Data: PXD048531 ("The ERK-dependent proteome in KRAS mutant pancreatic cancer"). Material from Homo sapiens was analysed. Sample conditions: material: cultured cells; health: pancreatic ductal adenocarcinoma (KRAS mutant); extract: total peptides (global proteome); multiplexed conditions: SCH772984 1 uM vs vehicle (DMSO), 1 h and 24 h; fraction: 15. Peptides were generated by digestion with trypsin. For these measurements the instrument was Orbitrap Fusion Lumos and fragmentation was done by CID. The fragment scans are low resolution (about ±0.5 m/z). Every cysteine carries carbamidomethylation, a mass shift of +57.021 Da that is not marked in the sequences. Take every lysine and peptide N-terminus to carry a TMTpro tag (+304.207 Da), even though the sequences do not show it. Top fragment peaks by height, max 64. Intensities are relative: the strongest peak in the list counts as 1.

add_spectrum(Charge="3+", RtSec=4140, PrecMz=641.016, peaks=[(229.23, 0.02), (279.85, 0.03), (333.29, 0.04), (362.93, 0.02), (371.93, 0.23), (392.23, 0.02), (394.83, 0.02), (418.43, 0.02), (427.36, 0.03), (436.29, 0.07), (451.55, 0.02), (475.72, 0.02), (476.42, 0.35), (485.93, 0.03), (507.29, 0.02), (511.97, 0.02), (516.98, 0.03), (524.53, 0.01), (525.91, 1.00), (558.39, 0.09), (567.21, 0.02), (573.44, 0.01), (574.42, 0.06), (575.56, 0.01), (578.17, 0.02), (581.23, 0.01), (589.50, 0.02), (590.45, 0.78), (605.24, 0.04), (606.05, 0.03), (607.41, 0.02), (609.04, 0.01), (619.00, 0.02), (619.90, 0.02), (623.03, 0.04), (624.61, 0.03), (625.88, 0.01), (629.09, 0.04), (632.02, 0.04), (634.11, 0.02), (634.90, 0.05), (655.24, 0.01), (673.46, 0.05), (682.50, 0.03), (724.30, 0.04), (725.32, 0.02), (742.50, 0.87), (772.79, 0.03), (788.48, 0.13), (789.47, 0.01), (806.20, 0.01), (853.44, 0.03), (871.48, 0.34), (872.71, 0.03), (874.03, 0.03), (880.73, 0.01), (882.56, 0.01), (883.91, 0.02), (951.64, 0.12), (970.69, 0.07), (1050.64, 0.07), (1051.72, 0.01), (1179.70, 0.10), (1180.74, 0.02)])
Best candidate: VAVVDYVEPSPQGTR [firm]
Chemical formula: C79[13C]7H138N20[15N]2O27; Monoisotopic mass: 1920.0277 Da; Explained intensity: 85%; Backbone bonds with an ion: 9 of 14; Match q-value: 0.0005; Protein match: Thioredoxin reductase 2, mitochondrial (TXNRD2, Q9NNW7); Taxon: Homo sapiens; Neutral mass: 1920.026 Da; Order not fixed by the main ion series: V1-V3, P9-S10, P11-Q12, G13-T14
Ion assignments: y3 (333.29), y5 (558.39), y5^2+ (279.85), y7 (742.50), y7^2+ (371.93), y8 (871.48), y8^2+ (436.29), y9 (970.69), y9^2+ (485.93), b3 (574.42), b4 (673.46), b5 (788.48), b6 (951.64), b6^2+ (476.42), b7 (1050.64), b7^2+ (525.91), b8 (1179.70), b8^2+ (590.45), b10^2+ (682.50), b14^2+ (874.03), y8-H2O (853.44), y8-H2O^2+ (427.36), b7-H2O^2+ (516.98), b3 iso1 (575.56), b5 iso1 (789.47), b7 iso1 (1051.72), b8 iso1 (1180.74)